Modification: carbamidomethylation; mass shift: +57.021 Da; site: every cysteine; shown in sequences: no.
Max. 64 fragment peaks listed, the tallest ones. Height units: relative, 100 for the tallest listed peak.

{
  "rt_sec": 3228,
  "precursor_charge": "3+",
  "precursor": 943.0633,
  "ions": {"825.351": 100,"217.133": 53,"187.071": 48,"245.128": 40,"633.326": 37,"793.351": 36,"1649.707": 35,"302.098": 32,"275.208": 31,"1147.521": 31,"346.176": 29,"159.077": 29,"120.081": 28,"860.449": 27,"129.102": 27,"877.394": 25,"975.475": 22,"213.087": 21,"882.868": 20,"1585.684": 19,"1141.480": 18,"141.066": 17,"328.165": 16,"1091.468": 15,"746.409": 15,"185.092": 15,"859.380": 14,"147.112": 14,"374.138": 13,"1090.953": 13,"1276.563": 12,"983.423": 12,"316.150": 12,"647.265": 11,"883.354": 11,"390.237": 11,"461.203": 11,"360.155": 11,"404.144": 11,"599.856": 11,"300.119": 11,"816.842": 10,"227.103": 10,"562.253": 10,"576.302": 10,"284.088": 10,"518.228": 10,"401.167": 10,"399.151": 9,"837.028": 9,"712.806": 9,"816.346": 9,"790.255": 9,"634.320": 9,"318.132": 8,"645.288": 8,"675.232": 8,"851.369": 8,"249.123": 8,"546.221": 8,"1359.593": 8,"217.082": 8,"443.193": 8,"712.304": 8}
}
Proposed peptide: GEDPFTSETVDPEM[Oxidation]EGDDNLGGEDKK
Estimated confidence: 99%
Chemical formula: C115H175N29O52S
Calculated mass: 2826.1662 Da
Matched intensity: 83%
Bonds covered: 18 of 25
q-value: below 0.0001
Protein: A-kinase anchor protein 8 (AKAP8, O43823)
Position in protein: 542-567
Measured neutral mass: 2826.168 Da
What each peak is: 147.112 y1 | 275.208 y2 | 390.237 y3 | 576.302 y5 | 633.326 y6 | 746.409 y7 | 860.449 y8 | 975.475 y9 | 1147.521 y11 | 1276.563 y12 | 712.304 y13(2+) | 1649.707 y15 | 825.351 y15(2+) | 882.868 y16(2+) | 1090.953 y20(2+) | 1141.480 y21(2+) | 187.071 b2 | 302.098 b3 | 399.151 b4 | 546.221 b5 | 647.265 b6 | 129.102 y1-18 | 793.351 y15-64(2+) | 816.346 y15-18(2+) | 816.842 y15-17(2+) | 284.088 b3-18 | 159.077 a2 | 518.228 a5 | 185.092 internal DP-28 | 213.087 internal DP | 217.082 internal SE | 217.133 internal PF-28 | 227.103 internal PE | 245.128 internal PF | 249.123 internal FT | 300.119 internal TSE-18 | 316.150 internal TVD | 318.132 internal TSE | 328.165 internal PFT-18 | 346.176 internal PFT | 360.155 internal DPF | 374.138 internal PEM[Oxidation] | 461.203 internal DPFT | 562.253 internal PFTSE | 675.232 internal PEM[Oxidation]EGD | 120.081 Imm-F | 712.806 y13(2+)+i

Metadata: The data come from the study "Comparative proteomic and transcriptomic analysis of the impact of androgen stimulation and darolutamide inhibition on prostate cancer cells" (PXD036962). Sampled organism(s): Homo sapiens. Experimental condition: strain: VCaP; material: prostate cancer cell line. Digested with trypsin. How were the spectra acquired? On Q Exactive Plus, using HCD.